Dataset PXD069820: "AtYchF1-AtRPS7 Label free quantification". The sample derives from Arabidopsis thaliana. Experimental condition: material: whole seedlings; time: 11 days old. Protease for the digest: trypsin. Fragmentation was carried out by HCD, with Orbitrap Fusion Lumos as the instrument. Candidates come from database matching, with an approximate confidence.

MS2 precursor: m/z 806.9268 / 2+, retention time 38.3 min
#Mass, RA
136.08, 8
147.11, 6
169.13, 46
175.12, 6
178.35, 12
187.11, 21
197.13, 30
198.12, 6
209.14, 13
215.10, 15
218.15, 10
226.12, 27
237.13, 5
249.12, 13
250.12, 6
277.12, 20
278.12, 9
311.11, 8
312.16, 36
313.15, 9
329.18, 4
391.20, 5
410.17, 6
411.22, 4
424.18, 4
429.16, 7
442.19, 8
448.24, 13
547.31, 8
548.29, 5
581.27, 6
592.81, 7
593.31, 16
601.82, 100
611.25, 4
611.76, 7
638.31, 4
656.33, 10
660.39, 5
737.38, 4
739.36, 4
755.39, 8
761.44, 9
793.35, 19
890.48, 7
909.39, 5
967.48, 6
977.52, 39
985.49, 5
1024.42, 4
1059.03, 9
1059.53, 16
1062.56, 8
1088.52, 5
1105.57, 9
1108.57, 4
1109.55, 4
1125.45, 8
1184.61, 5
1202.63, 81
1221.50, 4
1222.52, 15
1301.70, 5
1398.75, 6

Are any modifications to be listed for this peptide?
None.

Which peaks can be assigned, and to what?
147.11 y1
169.13 int(VP-CO)
187.11 a2
197.13 int(VP)
198.12 int(PQ-CO)
215.10 b2
218.15 y2
226.12 int(PQ)
312.16 b3
313.15 int(PQS)
329.18 y3-H2O
411.22 b4
442.19 int(PQSE)
448.24 y4
547.31 y5
592.81 y11-H2O^2
593.31 y11-NH3^2
601.82 y11^2
638.31 int(PVPQSE)
656.33 int(PQSETL)
660.39 y6
761.44 y7
890.48 y8
977.52 y9
1105.57 y10
1184.61 y11-H2O
1202.63 y11
1301.70 y12
1398.75 y13

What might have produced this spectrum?
DVPVPQSETLVTEAK - near certain, 99%

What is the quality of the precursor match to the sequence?
The error is +2.2 ppm relative to the theoretical m/z of 806.9251.

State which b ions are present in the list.
b2, b3 and b4.

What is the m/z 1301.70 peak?
m/z 1301.70 is assigned as y12, that is, the last 12 residues (VPQSETLVTEAK), charge 1+.